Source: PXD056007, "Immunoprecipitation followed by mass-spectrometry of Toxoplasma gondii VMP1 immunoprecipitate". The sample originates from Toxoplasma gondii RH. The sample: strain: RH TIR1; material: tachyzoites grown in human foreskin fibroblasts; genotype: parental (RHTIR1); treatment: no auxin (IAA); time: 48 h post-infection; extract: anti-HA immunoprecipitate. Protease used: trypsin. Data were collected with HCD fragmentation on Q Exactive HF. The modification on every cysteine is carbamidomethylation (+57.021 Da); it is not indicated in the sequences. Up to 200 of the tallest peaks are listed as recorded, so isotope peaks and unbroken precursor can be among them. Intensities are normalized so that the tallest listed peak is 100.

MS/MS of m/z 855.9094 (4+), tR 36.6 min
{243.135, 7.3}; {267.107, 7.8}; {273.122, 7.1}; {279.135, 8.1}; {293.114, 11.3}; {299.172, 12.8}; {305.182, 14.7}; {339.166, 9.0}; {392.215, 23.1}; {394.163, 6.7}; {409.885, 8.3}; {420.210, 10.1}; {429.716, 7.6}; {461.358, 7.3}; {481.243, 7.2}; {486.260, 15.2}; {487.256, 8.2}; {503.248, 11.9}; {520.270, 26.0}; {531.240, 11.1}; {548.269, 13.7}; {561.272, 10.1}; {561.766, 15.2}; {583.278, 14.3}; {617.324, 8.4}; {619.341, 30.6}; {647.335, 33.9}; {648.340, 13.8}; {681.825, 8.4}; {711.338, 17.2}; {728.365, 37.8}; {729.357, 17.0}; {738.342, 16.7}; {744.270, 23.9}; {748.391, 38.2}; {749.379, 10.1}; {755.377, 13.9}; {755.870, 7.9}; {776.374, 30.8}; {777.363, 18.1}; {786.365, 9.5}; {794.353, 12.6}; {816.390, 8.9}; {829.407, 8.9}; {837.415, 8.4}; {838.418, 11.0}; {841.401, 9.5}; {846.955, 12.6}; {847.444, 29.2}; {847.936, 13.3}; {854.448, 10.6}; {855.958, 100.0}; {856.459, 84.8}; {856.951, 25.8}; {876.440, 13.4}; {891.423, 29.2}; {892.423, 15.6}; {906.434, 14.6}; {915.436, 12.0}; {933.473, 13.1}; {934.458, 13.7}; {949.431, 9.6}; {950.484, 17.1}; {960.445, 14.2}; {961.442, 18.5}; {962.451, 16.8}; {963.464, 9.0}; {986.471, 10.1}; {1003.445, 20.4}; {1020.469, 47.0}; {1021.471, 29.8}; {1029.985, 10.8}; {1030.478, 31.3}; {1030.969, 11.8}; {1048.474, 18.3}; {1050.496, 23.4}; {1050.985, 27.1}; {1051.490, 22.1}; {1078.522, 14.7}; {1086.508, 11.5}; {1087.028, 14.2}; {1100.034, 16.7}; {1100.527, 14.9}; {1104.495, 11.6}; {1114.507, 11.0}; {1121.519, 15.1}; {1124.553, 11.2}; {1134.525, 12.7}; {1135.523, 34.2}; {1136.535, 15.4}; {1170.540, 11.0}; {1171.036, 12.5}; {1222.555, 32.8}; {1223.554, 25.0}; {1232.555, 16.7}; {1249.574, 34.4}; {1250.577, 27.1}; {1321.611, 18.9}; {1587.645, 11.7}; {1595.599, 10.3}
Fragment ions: 305.182: y3, 392.215: y4, 520.270: y5, 619.341: y6, 748.391: y7, 876.440: y8, 933.473: y9, 1048.474: y10, 1135.523: y11, 1222.555: y12, 1321.611: y13, 794.353: y15^2, 915.436: y17^2, 1029.985: y19^2, 1086.508: y20^2, 486.260: b4, 728.365: b6, 891.423: b7, 1020.469: b8, 1121.519: b9, 1249.574: b10, 681.825: b11^2, 1050.496: b17^2, 1100.034: b18^2, 503.248: y5-NH3, 429.716: y8-H2O^2, 1030.478: y10-H2O, 906.434: y17-H2O^2, 583.278: b5-NH3, 711.338: b6-NH3, 1003.445: b8-NH3, 1104.495: b9-NH3, 1232.555: b10-NH3, 1134.525: b19-H2O^2, 243.135: internal-IE, 267.107: internal-EH, 293.114: internal-YE, 394.163: internal-YET, 892.423: b7 iso1, 1021.471: b8 iso1, 1100.527: b18^2 iso1, 1136.535: y11 iso1, 1223.554: y12 iso1, 1250.577: b10 iso1
Proposed sequence: KDIENQYETQITQIEHEVSSS(fo)GQEVQSSAK (fair, 80%); else KDIENQYETQITQIEHEVSS(fo)SGQEVQSSAK (speculative, 5%)
Too few site-determining ions to place the modification firmly.
Protein match: Keratin, type I cytoskeletal 9 (KRT9, P35527)
Residues: 339-368
Observed mass: 3419.608 Da